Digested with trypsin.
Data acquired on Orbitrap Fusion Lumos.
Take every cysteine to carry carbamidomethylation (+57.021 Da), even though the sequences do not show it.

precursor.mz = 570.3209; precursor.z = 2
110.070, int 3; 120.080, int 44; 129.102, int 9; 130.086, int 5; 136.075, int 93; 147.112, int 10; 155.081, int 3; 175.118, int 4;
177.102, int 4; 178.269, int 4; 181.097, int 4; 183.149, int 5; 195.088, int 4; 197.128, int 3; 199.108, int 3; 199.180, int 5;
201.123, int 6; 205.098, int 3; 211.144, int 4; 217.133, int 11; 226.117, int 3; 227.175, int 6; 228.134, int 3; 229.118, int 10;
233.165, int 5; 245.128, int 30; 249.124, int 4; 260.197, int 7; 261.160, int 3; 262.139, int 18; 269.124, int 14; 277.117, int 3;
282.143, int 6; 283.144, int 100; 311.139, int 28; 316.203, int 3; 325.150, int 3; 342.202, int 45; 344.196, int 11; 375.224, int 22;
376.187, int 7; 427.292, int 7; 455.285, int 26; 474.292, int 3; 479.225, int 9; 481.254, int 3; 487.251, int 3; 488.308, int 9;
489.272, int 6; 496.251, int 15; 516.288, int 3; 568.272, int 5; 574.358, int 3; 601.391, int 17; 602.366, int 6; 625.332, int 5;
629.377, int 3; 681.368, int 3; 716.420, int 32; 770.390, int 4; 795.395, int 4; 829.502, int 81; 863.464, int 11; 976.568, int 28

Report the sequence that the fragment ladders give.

The precursor appears at m/z 570.3209 with charge 2+; its neutral mass is 1138.627 Da.

y ions, from the C-terminus, starting at water plus a proton (19.018):
y1 147.112: +128.094 = K
y2 262.139: +115.027 = D
y3 375.224: +113.085 = L/I
y4 488.308: +113.084 = L/I
y5 601.391: +113.083 = L/I
y6 716.420: +115.029 = D
y7 829.502: +113.082 = L/I
y8 976.568: +147.066 = F
Mass difference, last y ion to MH+: 163.07 = Y

The peptide that matches is YFLDLLIDK, with a calculated mass of 1138.627 Da. Caveat: nothing in these steps tells L from I.

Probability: 0.99
Fragment ions:
F immonium	120.080
y1-H2O	129.102
y1-NH3	130.086
Y immonium	136.075
y1	147.112
int. LL-CO	199.180
int. LD-CO	201.123
int. LL	227.175
int. LD	229.118
int. FL-CO	233.165
int. FL	261.160
y2	262.139
a2	283.144
b2	311.139
int. LDL	342.202
y3	375.224
int. FLD	376.187
int. LDLL	455.285
y4	488.308
int. FLDL	489.272
y5	601.391
y6	716.420
y7	829.502
y8	976.568